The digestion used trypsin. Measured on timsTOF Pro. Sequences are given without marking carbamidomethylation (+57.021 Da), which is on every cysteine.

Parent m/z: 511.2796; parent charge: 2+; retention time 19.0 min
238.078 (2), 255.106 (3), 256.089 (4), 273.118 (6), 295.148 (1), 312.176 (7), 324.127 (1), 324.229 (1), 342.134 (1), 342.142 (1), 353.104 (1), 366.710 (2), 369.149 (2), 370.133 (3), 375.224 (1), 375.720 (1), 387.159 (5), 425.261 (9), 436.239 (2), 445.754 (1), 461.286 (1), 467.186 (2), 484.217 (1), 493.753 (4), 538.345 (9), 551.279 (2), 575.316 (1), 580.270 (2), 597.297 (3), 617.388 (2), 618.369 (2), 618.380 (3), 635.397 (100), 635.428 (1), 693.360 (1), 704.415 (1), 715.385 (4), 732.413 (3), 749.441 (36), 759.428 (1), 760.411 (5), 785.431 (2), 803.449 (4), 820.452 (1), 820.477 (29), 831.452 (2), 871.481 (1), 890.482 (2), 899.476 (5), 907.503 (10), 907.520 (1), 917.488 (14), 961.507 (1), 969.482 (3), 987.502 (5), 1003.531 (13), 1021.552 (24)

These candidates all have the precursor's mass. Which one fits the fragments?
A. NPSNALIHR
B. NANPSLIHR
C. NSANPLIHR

C, peptide NSANPLIHR.

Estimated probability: 99%
Assigned peaks:
- b3-18, 255.106
- b3-17, 256.089
- b3, 273.118
- y2-17, 295.148
- y2, 312.176
- internal PLI, 324.229
- y6-17(2+), 366.710
- b4-18, 369.149
- b4-17, 370.133
- y6(2+), 375.224
- b4, 387.159
- y3, 425.261
- internal PLIH, 461.286
- b5-17, 467.186
- b5, 484.217
- y4, 538.345
- b6-17, 580.270
- b6, 597.297
- y5-17, 618.369
- y5, 635.397
- b7-17, 693.360
- y6-17, 732.413
- y6, 749.441
- y7-17, 803.449
- y7, 820.477
- y8-17, 890.482
- y8, 907.503
- precursor, 1021.552